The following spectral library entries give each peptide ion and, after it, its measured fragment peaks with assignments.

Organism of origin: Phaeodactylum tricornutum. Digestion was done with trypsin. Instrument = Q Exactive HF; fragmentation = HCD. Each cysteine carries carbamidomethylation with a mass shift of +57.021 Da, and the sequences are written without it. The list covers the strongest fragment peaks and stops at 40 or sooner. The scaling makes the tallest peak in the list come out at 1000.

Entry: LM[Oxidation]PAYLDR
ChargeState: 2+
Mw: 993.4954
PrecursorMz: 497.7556
m/z        INTENSITY  ion
================================
101.071    136
110.072    72
120.081    68
129.066    134
129.103    189
130.087    71
133.044    56
136.076    169        immonium Y
141.102    63
143.118    57
147.113    82
158.093    65         y1-NH3
169.097    157
169.134    95
175.119    422        y1
180.102    1000
196.072    55
196.145    132
197.129    191        b2-CH4SO
214.155    95
230.150    43
248.160    100
261.128    49         b2
332.161    69         internal PAY
395.138    84
439.271    48
456.293    323
515.295    128
521.275    94
566.294    72         y4
570.336    145
614.363    111
637.331    91         y5
684.337    47
685.443    61
695.425    46
734.384    536        y6
751.422    95
755.378    66
865.530    50
Est. probability: 99%